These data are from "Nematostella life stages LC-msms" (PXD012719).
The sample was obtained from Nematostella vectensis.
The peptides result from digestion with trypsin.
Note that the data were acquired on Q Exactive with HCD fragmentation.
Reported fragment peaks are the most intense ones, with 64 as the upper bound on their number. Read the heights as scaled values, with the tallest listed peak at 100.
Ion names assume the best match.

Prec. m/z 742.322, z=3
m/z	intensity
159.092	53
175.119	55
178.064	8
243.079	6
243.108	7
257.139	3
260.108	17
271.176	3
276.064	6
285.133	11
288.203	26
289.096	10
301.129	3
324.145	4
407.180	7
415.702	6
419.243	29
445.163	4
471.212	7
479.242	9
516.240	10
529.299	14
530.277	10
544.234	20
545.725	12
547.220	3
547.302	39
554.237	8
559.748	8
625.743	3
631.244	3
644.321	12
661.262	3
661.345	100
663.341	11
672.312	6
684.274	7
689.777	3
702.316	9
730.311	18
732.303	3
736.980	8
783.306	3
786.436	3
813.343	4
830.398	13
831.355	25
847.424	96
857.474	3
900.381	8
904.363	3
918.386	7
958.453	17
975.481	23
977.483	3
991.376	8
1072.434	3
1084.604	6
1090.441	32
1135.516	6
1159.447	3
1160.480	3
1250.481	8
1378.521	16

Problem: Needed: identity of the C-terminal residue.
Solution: Arginine [R].

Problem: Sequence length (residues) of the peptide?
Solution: It contains 17 residues.

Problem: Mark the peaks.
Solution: {"175.119": "y1 +R", "288.203": "y2 +I", "419.243": "y3 +M", "547.302": "y4 +Q", "661.345": "y5 +N", "847.424": "y6 +W", "975.481": "y7 +Q", "1135.516": "y8 +C[+57.0215]", "260.108": "b2 +VC[+57.0215]", "407.180": "b3 +F", "544.234": "b4 +H", "730.311": "b5 +W", "831.355": "b6 +T", "918.386": "b7 +S", "1090.441": "b9 +GD", "545.725": "b9^2", "1250.481": "b10 +C[+57.0215]", "625.743": "b10^2", "1378.521": "b11 +Q", "689.777": "b11^2", "271.176": "y2-17", "530.277": "y4-17", "644.321": "y5-17", "830.398": "y6-17", "415.702": "y6-17^2", "958.453": "y7-17", "559.748": "y8-17^2", "813.343": "b6-18", "900.381": "b7-18", "1072.434": "b9-18", "516.240": "a4", "702.316": "a5", "243.108": "int. NQ", "257.139": "int. FH-28", "276.064": "int. DC[+57.0215]", "285.133": "int. FH", "289.096": "int. C[+57.0215]Q", "301.129": "int. WN", "324.145": "int. HW", "445.163": "int. C[+57.0215]FH", "471.212": "int. FHW", "631.244": "int. C[+57.0215]FHW", "159.092": "imm W"}

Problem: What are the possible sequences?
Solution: VC[+57.0215]FHWTSGDC[+57.0215]QWNQMIR (99%)